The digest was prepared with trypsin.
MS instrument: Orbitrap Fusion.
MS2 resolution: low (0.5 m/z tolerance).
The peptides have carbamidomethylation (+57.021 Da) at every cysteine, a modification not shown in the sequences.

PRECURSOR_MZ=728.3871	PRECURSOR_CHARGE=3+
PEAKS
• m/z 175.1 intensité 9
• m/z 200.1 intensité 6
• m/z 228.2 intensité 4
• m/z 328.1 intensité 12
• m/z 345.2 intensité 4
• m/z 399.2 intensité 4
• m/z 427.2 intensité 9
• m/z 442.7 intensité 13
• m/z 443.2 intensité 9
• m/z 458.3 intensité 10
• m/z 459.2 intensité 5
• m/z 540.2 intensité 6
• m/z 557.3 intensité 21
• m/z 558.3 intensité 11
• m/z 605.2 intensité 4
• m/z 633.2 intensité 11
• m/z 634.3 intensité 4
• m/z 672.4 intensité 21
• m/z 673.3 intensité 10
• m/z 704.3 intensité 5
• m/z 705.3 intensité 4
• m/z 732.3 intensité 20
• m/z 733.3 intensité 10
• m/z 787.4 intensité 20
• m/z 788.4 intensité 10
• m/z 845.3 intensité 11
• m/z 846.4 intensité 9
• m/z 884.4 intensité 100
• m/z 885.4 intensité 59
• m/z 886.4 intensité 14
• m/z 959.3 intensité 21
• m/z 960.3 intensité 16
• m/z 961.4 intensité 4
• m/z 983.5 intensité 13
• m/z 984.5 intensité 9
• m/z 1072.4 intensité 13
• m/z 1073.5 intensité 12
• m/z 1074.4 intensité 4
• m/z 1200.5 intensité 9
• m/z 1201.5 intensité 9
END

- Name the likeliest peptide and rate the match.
  SSSSFHVINLQVPDDVLVAR
Confidence: 0.99

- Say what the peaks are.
  175.1  y1 +R
345.2  y3 +VA
458.3  y4 +L
557.3  y5 +V
672.4  y6 +D
787.4  y7 +D
884.4  y8 +P
442.7  y8++
983.5  y9 +V
633.2  b6
732.3  b7 +V
845.3  b8 +I
959.3  b9 +N
1072.4  b10 +L
1200.5  b11 +Q
228.2  y2-H2O
328.1  y3-NH3
540.2  y5-NH3
605.2  a6
704.3  a7
634.3  b6 iso1
673.3  y6 iso1
733.3  b7 iso1
788.4  y7 iso1
885.4  y8 iso1
960.3  b9 iso1
984.5  y9 iso1
1201.5  b11 iso1

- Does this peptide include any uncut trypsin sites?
  Zero.

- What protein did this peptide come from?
  Adenylate kinase (adk, Q110C6), residues 110 to 129.

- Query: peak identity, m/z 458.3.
  That peak, m/z 458.3, is y4: the last 4 residues (LVAR), charge 1+.

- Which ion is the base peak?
  m/z 884.4: y8, the last 8 residues (PDDVLVAR), charge 1+.